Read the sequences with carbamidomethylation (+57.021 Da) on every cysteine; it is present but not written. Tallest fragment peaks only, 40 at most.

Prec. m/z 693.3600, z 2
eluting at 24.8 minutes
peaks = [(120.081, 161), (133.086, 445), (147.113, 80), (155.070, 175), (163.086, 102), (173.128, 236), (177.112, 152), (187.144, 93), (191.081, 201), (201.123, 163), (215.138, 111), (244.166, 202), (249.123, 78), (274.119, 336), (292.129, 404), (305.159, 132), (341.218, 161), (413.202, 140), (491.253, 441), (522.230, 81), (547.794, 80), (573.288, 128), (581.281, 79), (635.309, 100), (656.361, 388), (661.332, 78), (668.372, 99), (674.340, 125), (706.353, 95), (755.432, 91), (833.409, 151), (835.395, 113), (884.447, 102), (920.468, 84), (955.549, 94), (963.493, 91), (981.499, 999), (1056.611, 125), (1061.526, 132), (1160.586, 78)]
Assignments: 147.113 is y1 | 668.372 is y6 | 884.447 is y8 | 981.499 is y9 | 491.253 is y9^2 | 547.794 is y10^2 | 191.081 is b1 | 292.129 is b2 | 963.493 is y9-H2O | 274.119 is b2-H2O | 163.086 is a1 | 187.144 is internal-TL-CO | 215.138 is internal-TL | 522.230 is internal-PTDHA | 635.309 is internal-PTDHAL | 120.081 is Imm-F
Best match: [+43.0058]-FTLPTDHALAEK
Reliability: very high
Modifications: carbamylation on the N-terminus | Elemental formula: C62H96N16O20 | Calculated monoisotopic mass: 1384.6987 Da | Precursor error: +4.9 ppm | Intensity explained: 49% | Source protein: Metalloreductase STEAP3 (STEAP3, Q658P3) | Location: 473-484 | Organism: Homo sapiens

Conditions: The sample was obtained from Homo sapiens. Sample conditions: run type: fraction series; strain: HEK293; material: cells; fraction: 07. Protein digestion was performed with trypsin. Which fragmentation method? HCD.